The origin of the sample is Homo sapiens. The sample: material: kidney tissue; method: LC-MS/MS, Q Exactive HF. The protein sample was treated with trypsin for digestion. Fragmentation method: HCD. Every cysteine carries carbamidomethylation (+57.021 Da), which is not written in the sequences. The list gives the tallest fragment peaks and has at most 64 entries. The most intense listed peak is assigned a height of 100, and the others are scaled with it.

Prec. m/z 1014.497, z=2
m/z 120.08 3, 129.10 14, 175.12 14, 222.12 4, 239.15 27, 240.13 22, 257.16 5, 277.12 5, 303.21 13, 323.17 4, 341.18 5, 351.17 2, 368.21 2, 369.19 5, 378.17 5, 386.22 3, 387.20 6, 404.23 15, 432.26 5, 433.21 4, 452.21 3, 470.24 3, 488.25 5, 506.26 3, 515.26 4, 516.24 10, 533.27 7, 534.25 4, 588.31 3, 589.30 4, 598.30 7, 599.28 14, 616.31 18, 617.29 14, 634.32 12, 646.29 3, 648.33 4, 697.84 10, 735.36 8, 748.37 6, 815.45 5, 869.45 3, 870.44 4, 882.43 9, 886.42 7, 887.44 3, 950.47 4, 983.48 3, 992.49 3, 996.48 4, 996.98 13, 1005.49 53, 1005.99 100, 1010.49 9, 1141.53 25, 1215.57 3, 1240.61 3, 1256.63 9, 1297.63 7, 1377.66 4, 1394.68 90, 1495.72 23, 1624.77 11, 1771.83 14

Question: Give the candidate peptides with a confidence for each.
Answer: QKFETPGVMQFSSEEKR (very high, 99%)

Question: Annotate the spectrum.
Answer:
mz,ion
175.12,y1 +R
303.21,y2 +K
432.26,y3 +E
648.33,y5 +SE
735.36,y6 +S
882.43,y7 +F
1010.49,y8 +Q
1141.53,y9 +M
1240.61,y10 +V
1297.63,y11 +G
1394.68,y12 +P
697.84,y12++
1495.72,y13 +T
748.37,y13++
1624.77,y14 +E
1771.83,y15 +F
886.42,y15++
950.47,y16++ +K
257.16,b2 +QK
404.23,b3 +F
533.27,b4 +E
634.32,b5 +T
1377.66,y12-NH3
239.15,b2-H2O
240.13,b2-NH3
386.22,b3-H2O
387.20,b3-NH3
515.26,b4-H2O
516.24,b4-NH3
616.31,b5-H2O
617.29,b5-NH3
869.45,b8-H2O
870.44,b8-NH3
1005.49,precursor-H2O++
1005.99,precursor-NH3++
277.12,int FE
378.17,int FET
506.26,int KFET
120.08,immonium F